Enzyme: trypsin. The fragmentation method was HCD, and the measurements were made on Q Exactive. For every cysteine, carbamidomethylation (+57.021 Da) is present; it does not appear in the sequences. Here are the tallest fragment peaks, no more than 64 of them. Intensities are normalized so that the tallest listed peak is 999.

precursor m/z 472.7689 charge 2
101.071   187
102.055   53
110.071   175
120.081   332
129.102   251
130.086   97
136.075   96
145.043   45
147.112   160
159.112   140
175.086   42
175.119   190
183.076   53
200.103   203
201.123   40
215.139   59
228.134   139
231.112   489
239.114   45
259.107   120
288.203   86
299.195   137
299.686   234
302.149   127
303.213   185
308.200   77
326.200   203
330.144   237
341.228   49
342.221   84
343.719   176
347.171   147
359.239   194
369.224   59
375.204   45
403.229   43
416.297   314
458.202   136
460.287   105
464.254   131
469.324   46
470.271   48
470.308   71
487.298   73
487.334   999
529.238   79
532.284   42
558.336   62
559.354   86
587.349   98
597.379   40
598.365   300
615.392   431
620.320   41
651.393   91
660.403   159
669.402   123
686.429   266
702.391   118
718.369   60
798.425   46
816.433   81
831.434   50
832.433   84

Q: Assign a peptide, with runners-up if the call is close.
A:
#1 [Gln->pyro-Glu]-QFAQALRK: high

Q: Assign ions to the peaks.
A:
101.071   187 imm(Q)
102.055   53 ?
110.071   175 ?
120.081   332 imm(F)
129.102   251 y_1-H2O
130.086   97 y_1-NH3
136.075   96 ?
145.043   45 ?
147.112   160 y_1
159.112   140 ?
175.086   42 ?
175.119   190 ?
183.076   53 ?
200.103   203 int AQ
201.123   40 ?
215.139   59 ?
228.134   139 ?
231.112   489 a_2
239.114   45 ?
259.107   120 b_2
288.203   86 ?
299.195   137 ?
299.686   234 y_5-NH3(2+)
302.149   127 a_3
303.213   185 y_2
308.200   77 y_5(2+)
326.200   203 ?
330.144   237 b_3
341.228   49 int ALR
342.221   84 ?
343.719   176 y_6(2+)
347.171   147 int FAQ
359.239   194 ?
369.224   59 ?
375.204   45 ?
403.229   43 ?
416.297   314 y_3
458.202   136 b_4
460.287   105 ?
464.254   131 prec-NH3(2+)
469.324   46 y_4-H2O
470.271   48 ?
470.308   71 y_4-NH3
487.298   73 ?
487.334   999 y_4
529.238   79 b_5
532.284   42 ?
558.336   62 ?
559.354   86 ?
587.349   98 ?
597.379   40 ?
598.365   300 y_5-NH3
615.392   431 y_5
620.320   41 ?
651.393   91 ?
660.403   159 ?
669.402   123 y_6-NH3
686.429   266 y_6
702.391   118 ?
718.369   60 ?
798.425   46 b_7
816.433   81 ?
831.434   50 ?
832.433   84 ?

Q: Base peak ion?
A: At m/z 487.334 the ion is y_4, which denotes the last 4 residues (ALRK), charge 1+.

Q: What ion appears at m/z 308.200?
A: The ion observed at m/z 308.200 is y_5(2+). It represents the last 5 residues (QALRK), charge 2+.

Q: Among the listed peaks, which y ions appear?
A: y1, y2, y3, y4, y5 and y6.